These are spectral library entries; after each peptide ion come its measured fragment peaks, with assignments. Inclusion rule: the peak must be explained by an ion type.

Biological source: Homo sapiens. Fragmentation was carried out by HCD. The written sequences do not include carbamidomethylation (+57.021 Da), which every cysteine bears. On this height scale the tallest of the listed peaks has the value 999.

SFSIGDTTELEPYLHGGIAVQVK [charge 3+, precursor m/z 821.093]
{207.1125, 999} "a2", {1281.7299, 703} "y12", {304.1287, 548} "b3-H2O"
{235.1073, 512} "b2", {173.1282, 462} "SI-CO internal", {322.1392, 432} "b3"
{771.4711, 322} "y8", {120.0804, 249} "immonium F", {246.1806, 175} "y2"
{147.1125, 160} "y1", {201.1230, 158} "SI internal", {641.3691, 148} "y12^2"
{129.1021, 138} "y1-H2O", {1021.6126, 119} "y10", {696.8842, 113} "y13-H2O^2"
{1014.0239, 106} "y19^2", {130.0862, 102} "y1-NH3", {136.0753, 94} "immonium Y"
{357.2122, 90} "y3-NH3", {374.2380, 85} "y3", {231.0968, 85} "TE internal"
{243.1337, 82} "EL internal", {110.0708, 81} "immonium H", {261.1242, 81} "PY internal"
{544.3438, 81} "y5"
Posterior probability: 0.99

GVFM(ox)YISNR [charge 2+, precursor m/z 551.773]
{652.3425, 999} "y5", {120.0813, 957} "immonium F", {129.1027, 469} "a2"
{376.1944, 358} "y3", {489.2789, 320} "y4", {735.3799, 294} "y6-CH4SO"
{882.4486, 262} "y7-CH4SO", {799.3779, 215} "y6", {175.1194, 162} "y1"
{295.1117, 127} "FM(ox) internal", {304.1660, 117} "b3", {946.4467, 117} "y7"
{136.0760, 113} "immonium Y", {157.0976, 84} "b2", {458.1755, 56} "FM(ox)Y internal"
{289.1624, 50} "y2", {112.0875, 42} "immonium R-NH3"
Posterior probability: 0.99

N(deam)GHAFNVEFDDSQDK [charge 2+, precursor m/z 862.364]
{310.1148, 999} "b3", {381.1520, 596} "b4", {282.1199, 455} "a3"
{1343.5764, 447} "y11", {110.0712, 431} "immonium H", {477.2304, 415} "y4"
{1196.5087, 322} "y10", {1414.6128, 303} "y12", {854.3542, 293} "y7"
{528.2200, 284} "b5", {741.3338, 270} "b7", {129.1024, 268} "y1-H2O"
{262.1402, 254} "y2", {592.2579, 251} "y5", {707.2855, 243} "y6"
{642.2623, 234} "b6", {147.1130, 229} "y1", {353.1569, 212} "a4"
{1082.4603, 205} "y9", {195.0878, 203} "GH internal", {983.3984, 193} "y8"
{373.1720, 168} "y3-NH3", {130.0864, 149} "y1-NH3", {870.3784, 130} "b8"
{965.3854, 124} "y8-H2O", {209.1030, 123} "HA internal", {390.1984, 110} "y3"
{625.2354, 103} "b6-NH3", {363.1410, 95} "b4-H2O", {266.1249, 90} "GHA internal"
{372.1870, 90} "y3-H2O"
Posterior probability: 0.99

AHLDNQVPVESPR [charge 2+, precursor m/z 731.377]
{209.1037, 999} "b2", {684.3682, 688} "y6", {110.0719, 551} "immonium H"
{175.1192, 328} "y1", {1140.5663, 300} "y10", {1253.6541, 293} "y11"
{181.1092, 254} "a2", {322.1883, 245} "b3", {783.4341, 123} "y7"
{102.0557, 116} "immonium E", {679.3204, 112} "b6", {359.2047, 111} "y3"
{272.1719, 108} "y2", {255.1462, 100} "y2-NH3", {437.2127, 99} "b4"
{251.1508, 95} "HL internal", {778.3831, 80} "b7", {101.0716, 80} "immonium Q"
Posterior probability: 0.99

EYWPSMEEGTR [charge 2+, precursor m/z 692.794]
{159.0913, 999} "immonium W", {906.3963, 799} "y8", {265.1178, 274} "a2"
{809.3437, 160} "y7", {136.0755, 133} "immonium Y", {453.7017, 93} "y8^2"
{175.1187, 93} "y1", {293.1120, 86} "b2", {333.1871, 82} "y3"
{722.3092, 76} "y6", {462.2280, 73} "y4", {102.0551, 65} "a1"
{1092.4714, 62} "y9", {591.2731, 55} "y5", {275.1022, 42} "b2-H2O"
{185.0918, 42} "PS internal", {888.3854, 42} "y8-H2O", {157.0967, 28} "PS-CO internal"
{104.0531, 27} "immonium M", {479.1927, 23} "b3"
Posterior probability: 0.99

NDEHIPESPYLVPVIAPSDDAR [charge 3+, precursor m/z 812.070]
{1040.5419, 999} "y10", {609.2620, 428} "b5", {660.2953, 376} "y6"
{844.4189, 370} "y8", {246.1561, 288} "y2", {169.1336, 278} "VP-CO internal"
{496.1776, 270} "b4", {731.3317, 253} "y7", {197.1286, 246} "VP internal"
{1182.5092, 232} "b10", {904.3842, 111} "b8-H2O", {310.2124, 109} "LVP internal"
{922.3899, 100} "b8", {510.2265, 99} "b9^2", {1295.5928, 96} "b11"
{943.4878, 93} "y9", {175.1192, 91} "y1", {361.1830, 85} "y3"
{1394.6475, 79} "b12", {581.2686, 70} "a5", {381.2487, 67} "PVIA internal"
{1023.5157, 57} "y10-NH3", {1139.5955, 57} "y11", {314.1347, 57} "PES internal"
{468.1833, 54} "a4"
Posterior probability: 0.99